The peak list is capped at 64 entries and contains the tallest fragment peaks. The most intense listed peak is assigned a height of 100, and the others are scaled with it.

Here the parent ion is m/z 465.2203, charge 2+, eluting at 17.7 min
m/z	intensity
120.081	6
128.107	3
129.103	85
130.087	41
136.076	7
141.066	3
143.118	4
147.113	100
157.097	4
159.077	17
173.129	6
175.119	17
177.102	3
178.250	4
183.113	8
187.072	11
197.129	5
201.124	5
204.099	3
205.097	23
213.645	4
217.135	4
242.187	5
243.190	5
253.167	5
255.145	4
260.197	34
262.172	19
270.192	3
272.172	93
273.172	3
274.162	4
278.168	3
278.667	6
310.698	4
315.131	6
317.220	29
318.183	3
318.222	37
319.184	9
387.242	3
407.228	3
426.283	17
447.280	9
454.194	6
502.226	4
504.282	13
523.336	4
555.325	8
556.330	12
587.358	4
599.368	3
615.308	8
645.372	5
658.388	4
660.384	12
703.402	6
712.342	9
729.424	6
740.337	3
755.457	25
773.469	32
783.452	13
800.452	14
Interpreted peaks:
- y1, 175.12
- y2, 272.17
- y4, 502.23
- y5, 615.31
- b2, 187.07
- b3, 315.13
- y2-NH3, 255.15
- a2, 159.08
Proposed peptides:
1) DAQIDDPR [0.95]
Theoretical neutral mass: 928.4250 Da; Precursor error: +1.1 ppm; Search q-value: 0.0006; Order not shown by the fragments: D1-A2

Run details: Sampled organism(s): Moorella thermoacetica ATCC 39073. The sample: strain: ATCC 39073. Cleaved with trypsin. The mass spectrometer used was Orbitrap Fusion Lumos, with HCD as the fragmentation method.